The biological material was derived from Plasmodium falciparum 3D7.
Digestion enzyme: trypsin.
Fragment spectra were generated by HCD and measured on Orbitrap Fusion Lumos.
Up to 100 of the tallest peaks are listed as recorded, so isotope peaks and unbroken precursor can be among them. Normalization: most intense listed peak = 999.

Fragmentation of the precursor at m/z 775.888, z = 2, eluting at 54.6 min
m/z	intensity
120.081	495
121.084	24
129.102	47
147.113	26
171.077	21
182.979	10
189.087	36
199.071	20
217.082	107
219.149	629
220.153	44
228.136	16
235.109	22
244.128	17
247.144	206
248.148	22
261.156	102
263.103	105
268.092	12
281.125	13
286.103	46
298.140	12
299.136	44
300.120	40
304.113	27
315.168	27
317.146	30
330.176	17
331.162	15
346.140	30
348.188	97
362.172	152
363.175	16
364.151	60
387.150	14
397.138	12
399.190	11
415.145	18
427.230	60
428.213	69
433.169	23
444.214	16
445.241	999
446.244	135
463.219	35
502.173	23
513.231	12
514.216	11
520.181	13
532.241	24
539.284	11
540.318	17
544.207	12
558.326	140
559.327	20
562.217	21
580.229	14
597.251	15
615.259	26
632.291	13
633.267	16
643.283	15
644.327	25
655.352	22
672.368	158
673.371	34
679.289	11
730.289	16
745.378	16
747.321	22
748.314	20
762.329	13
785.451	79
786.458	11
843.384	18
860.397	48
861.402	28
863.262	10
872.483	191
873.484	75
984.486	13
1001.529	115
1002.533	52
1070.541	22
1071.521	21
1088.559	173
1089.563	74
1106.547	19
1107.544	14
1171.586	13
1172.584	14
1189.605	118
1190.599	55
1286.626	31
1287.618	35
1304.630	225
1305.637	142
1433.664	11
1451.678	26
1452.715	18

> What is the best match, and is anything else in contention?
1) VFDTSESLNLPSNK, probability 99%

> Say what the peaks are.
120.081 [Imm-F]; 121.084 [Imm-F isotope]; 129.102 [y1-H2O]; 147.113 [y1]; 171.077 [int. TS-H2O]; 189.087 [int. TS]; 199.071 [int. DT-H2O]; 217.082 [int. DT]; 219.149 [a2]; 220.153 [a2 isotope]; 228.136 [int. LN]; 235.109 [int. FD-CO]; 244.128 [y2-NH3]; 247.144 [b2]; 248.148 [b2 isotope]; 261.156 [y2]; 263.103 [int. FD]; 281.125 [int. PSN-H2O]; 286.103 [int. DTS-H2O]; 299.136 [int. PSN]; 304.113 [int. DTS]; 315.168 [int. SLN]; 330.176 [y3-H2O]; 331.162 [y3-NH3]; 346.140 [int. FDT-H2O]; 348.188 [y3]; 362.172 [b3]; 363.175 [b3 isotope]; 364.151 [int. FDT]; 427.230 [y4-H2O]; 428.213 [y4-NH3]; 445.241 [y4]; 446.244 [y4 isotope]; 463.219 [b4]; 532.241 [b5-H2O]; 540.318 [y5-H2O]; 558.326 [y5]; 559.327 [y5 isotope]; 672.368 [y6]; 673.371 [y6 isotope]; 679.289 [b6]; 748.314 [b7-H2O]; 785.451 [y7]; 786.458 [y7 isotope]; 872.483 [y8]; 873.484 [y8 isotope]; 1001.529 [y9]; 1002.533 [y9 isotope]; 1070.541 [y10-H2O]; 1088.559 [y10]; 1089.563 [y10 isotope]; 1106.547 [b10]; 1107.544 [b10 isotope]; 1171.586 [y11-H2O]; 1172.584 [y11-NH3]; 1189.605 [y11]; 1190.599 [y11 isotope]; 1286.626 [y12-H2O]; 1287.618 [y12-NH3]; 1304.630 [y12]; 1305.637 [y12 isotope]

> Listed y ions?
y1, y2, y3, y4, y5, y6, y7, y8, y9, y10, y11 and y12.

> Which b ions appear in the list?
b2, b3, b4, b6 and b10.

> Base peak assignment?
The identity of the m/z 445.241 peak is y4: the last 4 residues (PSNK), charge 1+.

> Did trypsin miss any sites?
No.